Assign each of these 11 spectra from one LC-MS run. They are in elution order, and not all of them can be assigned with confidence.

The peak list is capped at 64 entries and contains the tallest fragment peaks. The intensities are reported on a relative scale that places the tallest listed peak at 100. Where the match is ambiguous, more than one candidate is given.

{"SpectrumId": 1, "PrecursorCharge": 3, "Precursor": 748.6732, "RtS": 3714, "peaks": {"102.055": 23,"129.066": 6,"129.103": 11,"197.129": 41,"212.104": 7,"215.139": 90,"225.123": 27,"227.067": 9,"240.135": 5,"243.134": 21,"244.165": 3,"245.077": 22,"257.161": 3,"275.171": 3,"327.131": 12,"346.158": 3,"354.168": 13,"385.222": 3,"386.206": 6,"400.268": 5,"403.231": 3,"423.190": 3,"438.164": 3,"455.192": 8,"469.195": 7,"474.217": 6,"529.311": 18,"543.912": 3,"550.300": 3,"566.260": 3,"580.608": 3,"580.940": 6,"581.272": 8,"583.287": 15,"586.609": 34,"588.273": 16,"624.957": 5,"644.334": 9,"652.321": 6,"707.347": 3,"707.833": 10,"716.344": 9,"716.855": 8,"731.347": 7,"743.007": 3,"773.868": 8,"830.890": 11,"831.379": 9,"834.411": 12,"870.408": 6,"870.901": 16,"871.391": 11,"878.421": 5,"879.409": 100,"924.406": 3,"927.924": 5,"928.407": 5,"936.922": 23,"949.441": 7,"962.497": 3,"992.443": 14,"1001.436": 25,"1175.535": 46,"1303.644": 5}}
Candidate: EIEDPNDQKPEDW[+3.9949]DERPK - strong
Elemental formula: C94H142N26O38
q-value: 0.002
Observed mass: 2242.998 Da
Marked peaks:
102.055	a1
129.103	y1-18
212.104	internal PN
215.139	a2
225.123	b2-18
227.067	internal ED-18
243.134	b2
244.165	y2
245.077	internal ED
257.161	internal QK
327.131	internal DPN
354.168	b3-18
400.268	y3
455.192	internal PNDQ
469.195	b4-18
529.311	y4
583.287	internal PNDQK
588.273	y9^2
644.334	y5
652.321	y10^2
707.347	y11-18^2
707.833	y11-17^2
716.344	y11^2
743.007	prec-17^3
773.868	y12^2
830.890	y13^2
834.411	y6
870.408	y14-18^2
870.901	y14-17^2
879.409	y14^2
927.924	y15-18^2
928.407	y15-17^2
936.922	y15^2
949.441	y7
992.443	y16-18^2
1001.436	y16^2
1175.535	y9
1303.644	y10

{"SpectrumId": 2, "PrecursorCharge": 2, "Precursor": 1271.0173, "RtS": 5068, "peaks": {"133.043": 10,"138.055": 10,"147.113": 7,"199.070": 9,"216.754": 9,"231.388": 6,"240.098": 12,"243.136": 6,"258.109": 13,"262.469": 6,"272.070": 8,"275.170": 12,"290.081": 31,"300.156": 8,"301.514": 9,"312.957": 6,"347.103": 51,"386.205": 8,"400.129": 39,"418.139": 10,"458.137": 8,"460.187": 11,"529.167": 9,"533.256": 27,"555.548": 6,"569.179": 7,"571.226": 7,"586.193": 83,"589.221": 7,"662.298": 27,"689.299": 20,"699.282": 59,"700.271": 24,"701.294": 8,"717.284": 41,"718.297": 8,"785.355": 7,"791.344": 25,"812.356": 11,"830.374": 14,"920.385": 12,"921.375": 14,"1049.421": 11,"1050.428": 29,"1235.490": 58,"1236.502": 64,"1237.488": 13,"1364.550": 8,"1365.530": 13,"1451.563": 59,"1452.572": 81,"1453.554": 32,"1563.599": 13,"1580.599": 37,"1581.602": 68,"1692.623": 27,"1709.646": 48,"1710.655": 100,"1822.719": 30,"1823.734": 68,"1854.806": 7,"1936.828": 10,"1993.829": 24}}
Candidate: EQC[+57.0215]EGLLEESEGEEEEEEEQK at M+2 - very strong
Elemental formula: C100H155N25O50S
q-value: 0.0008
Observed mass: 2540.020 Da (M+2 peak)
Marked peaks:
133.043	imm. C(cam)
147.113	y1
240.098	b2-18
243.136	internal LE
258.109	b2
272.070	internal C[+57.0215]E-18
275.170	y2
290.081	internal C[+57.0215]E
300.156	internal EGL
347.103	internal C[+57.0215]EG
386.205	y3-18
400.129	b3-18
418.139	b3
460.187	internal C[+57.0215]EGL
529.167	b4-18
533.256	y4
586.193	b5-18
662.298	y5
699.282	b6-18
700.271	b6-17
717.284	b6
791.344	y6
812.356	b7-18
830.374	b7
920.385	y7
1049.421	y8
1050.428	y8 iso1
1235.490	y10
1236.502	y10 iso1
1364.550	y11
1451.563	y12
1452.572	y12 iso1
1563.599	y13-17
1580.599	y13
1581.602	y13 iso1
1692.623	y14-17
1709.646	y14
1710.655	y14 iso1
1822.719	y15
1823.734	y15 iso1

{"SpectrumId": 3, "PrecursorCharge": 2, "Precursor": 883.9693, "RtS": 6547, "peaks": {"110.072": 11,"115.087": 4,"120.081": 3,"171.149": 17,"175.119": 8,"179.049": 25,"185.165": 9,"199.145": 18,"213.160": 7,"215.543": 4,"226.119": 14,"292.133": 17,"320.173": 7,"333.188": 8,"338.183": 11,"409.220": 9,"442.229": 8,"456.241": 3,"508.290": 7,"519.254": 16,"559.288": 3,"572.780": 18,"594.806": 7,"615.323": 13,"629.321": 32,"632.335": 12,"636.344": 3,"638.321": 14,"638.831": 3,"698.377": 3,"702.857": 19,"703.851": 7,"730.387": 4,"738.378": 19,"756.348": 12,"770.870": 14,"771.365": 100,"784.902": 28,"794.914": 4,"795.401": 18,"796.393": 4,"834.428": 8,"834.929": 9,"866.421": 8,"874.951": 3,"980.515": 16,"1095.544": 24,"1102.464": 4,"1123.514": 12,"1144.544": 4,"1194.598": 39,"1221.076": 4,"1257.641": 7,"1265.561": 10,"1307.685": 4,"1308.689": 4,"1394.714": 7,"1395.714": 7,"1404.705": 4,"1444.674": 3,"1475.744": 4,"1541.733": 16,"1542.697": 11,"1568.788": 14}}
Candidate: VVSSSIVDK[+57.0215]YIGESAR - moderate
Observed mass: 1765.924 Da
Marked peaks:
171.149	a2
175.119	y1
199.145	b2
333.188	y3
442.229	b5-18
519.254	y5
559.288	b10-18^2
632.335	y6
784.902	y14^2
795.401	y7
834.428	y15^2
834.929	y15^2 iso1
874.951	prec-18^2
980.515	y8
1095.544	y9
1194.598	y10
1307.685	y11
1308.689	y11 iso1
1394.714	y12
1395.714	y12 iso1
1568.788	y14

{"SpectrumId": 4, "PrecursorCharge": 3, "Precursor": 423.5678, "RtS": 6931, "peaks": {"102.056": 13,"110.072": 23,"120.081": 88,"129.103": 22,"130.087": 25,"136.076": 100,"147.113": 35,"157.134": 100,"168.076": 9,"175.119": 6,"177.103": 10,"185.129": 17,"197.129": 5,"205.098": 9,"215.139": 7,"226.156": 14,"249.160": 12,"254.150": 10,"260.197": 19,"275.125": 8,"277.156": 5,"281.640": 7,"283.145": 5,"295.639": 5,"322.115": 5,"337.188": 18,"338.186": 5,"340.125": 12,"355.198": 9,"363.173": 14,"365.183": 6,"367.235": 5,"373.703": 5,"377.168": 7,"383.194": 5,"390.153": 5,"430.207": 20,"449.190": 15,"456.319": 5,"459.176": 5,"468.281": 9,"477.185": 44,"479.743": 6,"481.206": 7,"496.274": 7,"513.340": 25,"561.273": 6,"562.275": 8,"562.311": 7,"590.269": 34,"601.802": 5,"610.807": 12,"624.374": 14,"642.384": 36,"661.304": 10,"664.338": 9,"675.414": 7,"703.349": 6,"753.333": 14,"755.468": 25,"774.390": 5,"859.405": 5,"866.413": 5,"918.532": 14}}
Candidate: FGFEIIETK[+57.0215]K - moderate; or FGFEIIE[+57.0215]TKK - very weak
Observed mass: 1267.682 Da
Marked peaks (top candidate):
102.056	imm. E
120.081	imm. F
129.103	y1-18
130.087	y1-17
147.113	y1
177.103	a2
205.098	b2
481.206	b4
562.311	y4
675.414	y5

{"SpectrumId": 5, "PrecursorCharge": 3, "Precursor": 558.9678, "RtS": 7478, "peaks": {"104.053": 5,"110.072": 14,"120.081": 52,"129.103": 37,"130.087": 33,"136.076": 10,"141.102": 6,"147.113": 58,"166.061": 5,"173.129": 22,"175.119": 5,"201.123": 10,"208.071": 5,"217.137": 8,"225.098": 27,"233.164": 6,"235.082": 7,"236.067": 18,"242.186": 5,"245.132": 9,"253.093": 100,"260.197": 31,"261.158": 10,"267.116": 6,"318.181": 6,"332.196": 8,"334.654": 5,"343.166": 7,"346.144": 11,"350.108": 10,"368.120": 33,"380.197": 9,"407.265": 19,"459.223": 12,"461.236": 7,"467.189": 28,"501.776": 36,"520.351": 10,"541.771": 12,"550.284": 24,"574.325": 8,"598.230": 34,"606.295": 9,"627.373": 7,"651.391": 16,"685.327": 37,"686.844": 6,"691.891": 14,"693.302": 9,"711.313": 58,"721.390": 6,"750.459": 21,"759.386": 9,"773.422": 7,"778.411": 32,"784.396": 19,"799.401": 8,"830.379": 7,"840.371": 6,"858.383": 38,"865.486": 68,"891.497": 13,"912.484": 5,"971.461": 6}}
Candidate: K[+57.0215]QQQDVLGFLEANK - weak; or KQQQD[+57.0215]VLGFLEANK - very weak; or [+57.0215]-KQQQDVLGFLEANK - very weak
Observed mass: 1673.882 Da
Marked peaks (top candidate):
120.081	imm. F
129.103	y1-18
130.087	y1-17
147.113	y1
261.158	y2
318.181	internal LGF
332.196	y3
334.654	b5-17^2
343.166	b5^2
461.236	y4
574.325	y5
685.327	b5
721.390	y6
778.411	y7
784.396	b6
891.497	y8

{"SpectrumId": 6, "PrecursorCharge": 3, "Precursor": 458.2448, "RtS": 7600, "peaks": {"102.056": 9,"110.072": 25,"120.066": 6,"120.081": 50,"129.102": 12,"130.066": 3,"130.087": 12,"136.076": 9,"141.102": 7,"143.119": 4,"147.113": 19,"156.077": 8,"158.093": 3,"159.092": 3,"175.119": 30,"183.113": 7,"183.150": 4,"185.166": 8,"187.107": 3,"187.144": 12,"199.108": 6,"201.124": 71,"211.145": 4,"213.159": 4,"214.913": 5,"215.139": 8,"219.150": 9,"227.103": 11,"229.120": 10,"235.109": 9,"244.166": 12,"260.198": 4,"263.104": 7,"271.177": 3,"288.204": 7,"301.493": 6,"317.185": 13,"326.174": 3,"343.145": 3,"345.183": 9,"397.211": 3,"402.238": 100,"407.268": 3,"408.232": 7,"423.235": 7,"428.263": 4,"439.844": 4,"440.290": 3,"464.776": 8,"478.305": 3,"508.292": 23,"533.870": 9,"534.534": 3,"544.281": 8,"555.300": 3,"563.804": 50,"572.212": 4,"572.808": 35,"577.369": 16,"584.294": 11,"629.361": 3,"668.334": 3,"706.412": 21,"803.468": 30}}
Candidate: DLESLH[+57.0215]SFVLR - moderate
Observed mass: 1371.713 Da
Marked peaks:
102.056	imm. E
110.072	imm. H
120.081	imm. F
158.093	y1-17
175.119	y1
185.166	internal VL-28
201.124	a2
213.159	internal VL
229.120	b2
235.109	internal SF
271.177	y2-17
288.204	y2
408.232	y6^2
464.776	y7^2
508.292	y8^2
563.804	y9-18^2
572.808	y9^2
629.361	y10^2

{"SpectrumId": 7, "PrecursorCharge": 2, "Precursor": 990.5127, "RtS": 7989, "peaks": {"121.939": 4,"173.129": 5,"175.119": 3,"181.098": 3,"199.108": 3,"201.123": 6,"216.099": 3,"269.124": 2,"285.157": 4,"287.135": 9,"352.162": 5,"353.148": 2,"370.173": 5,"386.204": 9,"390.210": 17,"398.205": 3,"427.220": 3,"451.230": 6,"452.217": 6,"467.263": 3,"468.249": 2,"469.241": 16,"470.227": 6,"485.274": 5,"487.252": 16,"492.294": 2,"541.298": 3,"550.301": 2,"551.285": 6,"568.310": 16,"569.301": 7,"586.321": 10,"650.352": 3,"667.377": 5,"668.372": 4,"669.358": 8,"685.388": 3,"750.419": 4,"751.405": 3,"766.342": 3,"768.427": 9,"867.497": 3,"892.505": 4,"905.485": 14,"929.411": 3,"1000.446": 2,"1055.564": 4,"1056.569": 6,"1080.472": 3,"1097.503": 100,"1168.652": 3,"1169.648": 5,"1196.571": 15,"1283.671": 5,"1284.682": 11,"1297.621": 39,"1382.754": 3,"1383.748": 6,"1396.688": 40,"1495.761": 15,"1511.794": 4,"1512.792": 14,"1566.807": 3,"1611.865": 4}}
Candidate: GNPTVEVDLYTNK[+57.0215]GLFR - very weak
Observed mass: 1979.011 Da
Marked peaks:
175.119	y1
269.124	b3
352.162	b4-18
353.148	b4-17
370.173	b4
451.230	b5-18
452.217	b5-17
469.241	b5
492.294	y4
892.505	y7
1055.564	y8
1056.569	y8 iso1
1168.652	y9
1283.671	y10
1382.754	y11
1511.794	y12

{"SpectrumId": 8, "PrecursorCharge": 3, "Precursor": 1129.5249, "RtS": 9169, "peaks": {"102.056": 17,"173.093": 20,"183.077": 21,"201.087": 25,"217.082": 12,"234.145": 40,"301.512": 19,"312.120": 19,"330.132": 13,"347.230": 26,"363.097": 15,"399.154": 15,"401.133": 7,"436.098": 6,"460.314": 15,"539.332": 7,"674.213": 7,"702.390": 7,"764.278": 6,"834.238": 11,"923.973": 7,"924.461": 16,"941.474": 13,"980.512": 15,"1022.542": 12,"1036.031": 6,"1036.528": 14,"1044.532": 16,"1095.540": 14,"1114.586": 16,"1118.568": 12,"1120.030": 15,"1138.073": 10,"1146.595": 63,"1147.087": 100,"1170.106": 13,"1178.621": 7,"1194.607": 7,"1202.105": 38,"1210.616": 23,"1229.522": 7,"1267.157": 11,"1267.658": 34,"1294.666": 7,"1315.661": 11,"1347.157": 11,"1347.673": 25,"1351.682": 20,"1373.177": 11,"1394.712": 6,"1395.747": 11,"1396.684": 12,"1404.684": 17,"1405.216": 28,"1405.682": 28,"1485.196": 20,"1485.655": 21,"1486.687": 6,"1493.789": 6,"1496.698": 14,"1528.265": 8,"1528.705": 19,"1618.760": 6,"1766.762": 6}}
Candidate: EAESC[+57.0215]DC[+57.0215]LQGFQLTHSLDGGTGSGM[+15.9949]GTLLISK at M+1 - strong
Elemental formula: C139H225N39O53S3
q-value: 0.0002
Observed mass: 3385.553 Da (M+1 peak)
Marked peaks:
102.056	a1
173.093	a2
183.077	b2-18
201.087	b2
217.082	internal ES
234.145	y2
312.120	b3-18
330.132	b3
347.230	y3
363.097	internal SC[+57.0215]D
399.154	b4-18
436.098	internal C[+57.0215]DC[+57.0215]
460.314	y4
674.213	b6-18
834.238	b7-18
924.461	y19^2
1022.542	y10
1036.031	y21-18^2
1036.528	y21-17^2
1118.568	y22^2
1138.073	y23-18^2
1147.087	y23^2
1202.105	y24-18^2
1267.658	y25^2
1294.666	y14
1315.661	y26-64^2
1347.673	y26^2
1396.684	y27-17^2
1485.196	y28^2
1528.705	y29^2

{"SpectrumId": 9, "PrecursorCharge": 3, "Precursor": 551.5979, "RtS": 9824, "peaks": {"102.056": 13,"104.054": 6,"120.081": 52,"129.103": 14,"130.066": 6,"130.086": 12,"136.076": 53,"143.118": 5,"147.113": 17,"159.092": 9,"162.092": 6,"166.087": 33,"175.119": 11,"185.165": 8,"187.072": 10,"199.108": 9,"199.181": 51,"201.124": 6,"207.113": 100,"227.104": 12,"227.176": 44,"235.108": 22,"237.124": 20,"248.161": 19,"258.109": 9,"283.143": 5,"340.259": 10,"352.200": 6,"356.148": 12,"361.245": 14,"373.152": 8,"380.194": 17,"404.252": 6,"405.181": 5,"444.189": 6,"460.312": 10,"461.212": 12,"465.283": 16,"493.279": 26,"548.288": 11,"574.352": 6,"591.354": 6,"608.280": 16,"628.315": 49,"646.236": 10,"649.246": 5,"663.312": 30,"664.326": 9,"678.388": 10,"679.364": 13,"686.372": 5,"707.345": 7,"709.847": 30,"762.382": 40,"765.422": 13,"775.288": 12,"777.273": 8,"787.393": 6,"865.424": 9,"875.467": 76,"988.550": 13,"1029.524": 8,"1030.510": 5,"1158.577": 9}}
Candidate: SFYPEEISSMVLTK with a sodium ion in place of a proton (+21.982 Da); the site is not settled - strong
Observed mass: 1651.772 Da
Marked peaks:
102.056	imm. E
104.054	imm. M
120.081	imm. F
129.103	y1-18
130.086	y1-17
136.076	imm. Y
147.113	y1
207.113	a2
235.108	b2
248.161	y2
361.245	y3
405.181	internal SSMV
460.312	y4
591.354	y5
628.315	y11^2
678.388	y6
709.847	y12^2
765.422	y7
775.288	b6
1029.524	y9
1158.577	y10

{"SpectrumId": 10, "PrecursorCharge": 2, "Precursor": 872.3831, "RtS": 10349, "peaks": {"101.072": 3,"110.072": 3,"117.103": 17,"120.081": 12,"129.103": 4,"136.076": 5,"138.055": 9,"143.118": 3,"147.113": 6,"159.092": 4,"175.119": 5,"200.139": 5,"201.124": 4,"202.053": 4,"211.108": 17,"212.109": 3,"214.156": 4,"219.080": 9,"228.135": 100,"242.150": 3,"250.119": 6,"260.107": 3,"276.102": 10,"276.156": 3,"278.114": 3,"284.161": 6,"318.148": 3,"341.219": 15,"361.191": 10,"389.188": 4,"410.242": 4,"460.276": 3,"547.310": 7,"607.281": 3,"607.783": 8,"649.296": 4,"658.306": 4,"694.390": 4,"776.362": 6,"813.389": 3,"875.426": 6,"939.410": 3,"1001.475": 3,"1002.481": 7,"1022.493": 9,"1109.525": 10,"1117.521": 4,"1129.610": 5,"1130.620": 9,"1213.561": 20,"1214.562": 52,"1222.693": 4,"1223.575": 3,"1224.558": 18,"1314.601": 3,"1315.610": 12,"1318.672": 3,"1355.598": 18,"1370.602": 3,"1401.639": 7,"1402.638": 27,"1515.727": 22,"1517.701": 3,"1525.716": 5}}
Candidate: AM[+15.9949]GNMNSFVN[-17.0265]DIFER - very weak; or AMGNM[+15.9949]NSFVN[-17.0265]DIFER - very weak
Observed mass: 1742.752 Da
Marked peaks (top candidate):
120.081	imm. F
175.119	y1
219.080	b2
276.102	b3
776.362	y6
875.426	y7
1022.493	y8
1109.525	y9
1223.575	y10

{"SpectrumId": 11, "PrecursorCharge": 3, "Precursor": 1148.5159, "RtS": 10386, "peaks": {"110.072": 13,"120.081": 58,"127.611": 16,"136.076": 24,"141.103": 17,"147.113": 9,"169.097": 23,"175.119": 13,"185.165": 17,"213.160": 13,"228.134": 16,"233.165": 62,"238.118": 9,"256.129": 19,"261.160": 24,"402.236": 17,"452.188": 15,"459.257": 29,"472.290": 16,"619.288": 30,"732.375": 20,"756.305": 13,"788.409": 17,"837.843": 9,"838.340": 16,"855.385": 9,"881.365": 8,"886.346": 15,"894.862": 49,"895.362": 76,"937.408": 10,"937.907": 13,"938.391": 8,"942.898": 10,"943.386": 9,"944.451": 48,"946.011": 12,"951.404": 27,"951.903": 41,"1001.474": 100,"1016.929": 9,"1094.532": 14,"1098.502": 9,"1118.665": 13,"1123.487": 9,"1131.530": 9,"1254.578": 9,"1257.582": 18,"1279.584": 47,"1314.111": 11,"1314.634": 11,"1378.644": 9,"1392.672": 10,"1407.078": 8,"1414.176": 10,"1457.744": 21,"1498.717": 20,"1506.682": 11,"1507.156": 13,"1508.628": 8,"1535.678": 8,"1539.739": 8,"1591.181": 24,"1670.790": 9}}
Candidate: LFPASLN[+0.9840]QEDMHGDSEYNIMFGPDIC[+57.0215]GPGTK at M+2 - weak; or LFPASLNQEDMHGDSEYN[+0.9840]IMFGPDIC[+57.0215]GPGTK at M+2 - very weak; or LFPASLNQEDMHGDSEYNIMFGPDIC[+57.0215]GPGTK at M+3 - very weak; or LFPASLNQ[+0.9840]EDMHGDSEYNIMFGPDIC[+57.0215]GPGTK at M+2 - very weak
Observed mass: 3442.526 Da (M+2 peak)
Marked peaks (top candidate):
110.072	imm. H
120.081	imm. F
136.076	imm. Y
141.103	internal PA-28
147.113	y1
169.097	internal PA
228.134	internal NI
233.165	a2
238.118	internal PAS-18
256.129	internal PAS
261.160	b2
402.236	y4
459.257	y5
619.288	y6
732.375	y7
944.451	y9
1001.474	y10
1098.502	b10-18
1279.584	y12
1392.672	y13
1407.078	y25^2
1591.181	y29^2

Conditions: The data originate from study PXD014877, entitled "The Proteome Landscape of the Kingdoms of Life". Sample conditions: organism: Gallus gallus; fraction: high-pH fraction 7. The digest was prepared with trypsin. Fragmentation by HCD; spectra measured on Q Exactive.